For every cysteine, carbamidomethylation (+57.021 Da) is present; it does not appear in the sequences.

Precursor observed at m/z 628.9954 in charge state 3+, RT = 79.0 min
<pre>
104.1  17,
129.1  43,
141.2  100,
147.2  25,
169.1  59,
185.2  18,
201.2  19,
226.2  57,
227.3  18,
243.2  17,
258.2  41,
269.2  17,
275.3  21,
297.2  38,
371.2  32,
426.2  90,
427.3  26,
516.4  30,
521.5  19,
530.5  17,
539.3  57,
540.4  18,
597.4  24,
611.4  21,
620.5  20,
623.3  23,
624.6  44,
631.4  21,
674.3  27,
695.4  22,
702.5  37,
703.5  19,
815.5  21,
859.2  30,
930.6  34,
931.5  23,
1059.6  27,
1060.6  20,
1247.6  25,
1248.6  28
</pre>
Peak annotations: y1 147.2; y2 275.3; y4 516.4; y5 631.4; y6 702.5; y7 815.5; y8 930.6; y9 1059.6; y9++ 530.5; y11 1247.6; y11++ 624.6; y12++ 674.3; y16++ 859.2; b2 169.1; b3 226.2; b4 297.2; b5 426.2; b6 539.3; b8 695.4; y1-H2O 129.1; y2-NH3 258.2; y9-H2O++ 521.5; a2 141.2; a4 269.2; precursor-H2O+++ 623.3; Imm-M 104.1; b5 iso1 427.3; b6 iso1 540.4; y6 iso1 703.5; y8 iso1 931.5; y9 iso1 1060.6
Proposed peptide: [Delta:H(2)C(2)]-AAGAELVGMEDLADQIKK, 90%
PTMs: an acetaldehyde adduct on the N-terminus
Calculated mass: 1883.9663 Da
Precursor error: -1.0 ppm
Explained intensity: 84%
Cleavages seen: 15 of 17
Observed mass: 1883.964 Da

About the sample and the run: The biological material was derived from Salmonella phage SPN3US. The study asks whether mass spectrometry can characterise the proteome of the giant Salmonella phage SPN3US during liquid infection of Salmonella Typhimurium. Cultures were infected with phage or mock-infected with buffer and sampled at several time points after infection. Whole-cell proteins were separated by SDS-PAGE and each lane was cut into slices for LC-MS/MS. Experimental condition: material: cells; medium: M9CA medium with glucose. Digestion was done with trypsin. MS used: Orbitrap Fusion Lumos. Fragments were measured at unit resolution, so match them within 0.5 m/z.